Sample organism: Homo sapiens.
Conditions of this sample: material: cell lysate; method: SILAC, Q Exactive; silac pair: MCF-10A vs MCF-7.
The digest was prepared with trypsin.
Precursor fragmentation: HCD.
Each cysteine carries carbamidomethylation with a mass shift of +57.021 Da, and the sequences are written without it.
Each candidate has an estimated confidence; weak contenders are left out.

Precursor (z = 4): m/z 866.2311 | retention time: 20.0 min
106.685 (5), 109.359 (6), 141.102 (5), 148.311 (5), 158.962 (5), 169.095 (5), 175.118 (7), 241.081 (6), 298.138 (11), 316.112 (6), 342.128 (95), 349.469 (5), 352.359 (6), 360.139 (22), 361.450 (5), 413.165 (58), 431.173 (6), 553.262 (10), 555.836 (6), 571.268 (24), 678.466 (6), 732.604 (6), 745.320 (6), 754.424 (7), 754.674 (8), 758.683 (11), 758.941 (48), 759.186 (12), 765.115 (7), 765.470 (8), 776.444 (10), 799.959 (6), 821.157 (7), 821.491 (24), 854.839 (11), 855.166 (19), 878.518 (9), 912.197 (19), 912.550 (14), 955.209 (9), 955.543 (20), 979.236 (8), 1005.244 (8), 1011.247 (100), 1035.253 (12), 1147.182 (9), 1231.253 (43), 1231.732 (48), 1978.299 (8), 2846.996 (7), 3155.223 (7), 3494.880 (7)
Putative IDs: {"(+42.01)-SETAPAETATPAPVEKSPAKKKATKKAAGAGAAKR": "fairly confident, 90%"}
PTMs: acetylation on the N-terminus
Molecular formula: C149H257N45O49
Theoretical neutral mass: 3460.9002 Da
Explained intensity: 61%
Bonds covered: 9 of 34
Protein: Histone H1.5 (H1-5, P16401)
Residues: 2-36
Measured neutral mass: 3460.895 Da
Order not fixed by the main ion series: S1-T3, P5-A6, P11-A12, P13-K34
Explained peaks: 1011.247 (y(31)^3) | 342.128 (b(3)-H2O) | 413.165 (b(4)-H2O) | 1231.253 (y(25)^2) | 571.268 (internal-PAETAT) | 360.139 (b(3)) | 955.543 (y(29)^3 isotope) | 912.197 (y(28)^3) | 855.166 (y(26)^3 isotope) | 298.138 (internal-PAE) | 854.839 (y(26)^3) | 776.444 (y(32)^4) | 878.518 (y(27)^3) | 1147.182 (y(23)^2) | 955.209 (y(29)^3) | 821.157 (y(25)^3) | 765.115 (y(23)^3) | 175.118 (y(1)) | 431.173 (b(4)) | 241.081 (b(2)-H2O) | 169.095 (internal-AP) | 141.102 (internal-AP-CO)